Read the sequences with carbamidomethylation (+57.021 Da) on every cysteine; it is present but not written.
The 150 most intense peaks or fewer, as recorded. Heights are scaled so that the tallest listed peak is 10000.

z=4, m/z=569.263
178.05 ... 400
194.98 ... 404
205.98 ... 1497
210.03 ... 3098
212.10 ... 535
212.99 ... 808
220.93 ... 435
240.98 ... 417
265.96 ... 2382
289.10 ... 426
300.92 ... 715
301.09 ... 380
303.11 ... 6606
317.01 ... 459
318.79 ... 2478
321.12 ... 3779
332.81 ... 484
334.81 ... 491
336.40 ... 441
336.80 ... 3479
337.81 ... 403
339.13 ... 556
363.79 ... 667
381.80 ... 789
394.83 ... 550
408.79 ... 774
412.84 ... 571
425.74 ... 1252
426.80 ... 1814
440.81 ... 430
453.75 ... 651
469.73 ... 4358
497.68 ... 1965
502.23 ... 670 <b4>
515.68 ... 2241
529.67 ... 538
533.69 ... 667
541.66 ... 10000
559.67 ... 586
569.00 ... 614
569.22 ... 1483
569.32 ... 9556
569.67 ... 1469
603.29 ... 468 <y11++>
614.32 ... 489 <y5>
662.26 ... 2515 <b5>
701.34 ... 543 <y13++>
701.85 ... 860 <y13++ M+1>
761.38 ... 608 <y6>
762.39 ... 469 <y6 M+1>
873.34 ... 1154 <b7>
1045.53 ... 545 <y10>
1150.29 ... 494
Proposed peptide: TRDECPNPVCGAGVFMAQHK
Confidence in the match: 90%
Not ruled out: nothing close
Elemental formula: C94H148N30O30S3
Calculated monoisotopic mass: 2273.0140 Da
Share of listed intensity explained: 10%
Measured neutral mass: 2273.023 Da

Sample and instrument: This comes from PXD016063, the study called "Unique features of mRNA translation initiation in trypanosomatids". Species listed for the study: Leishmania tarentolae and Trypanosoma cruzi strain CL Brener. The proteins had been digested by trypsin. The measurements were made on Q Exactive.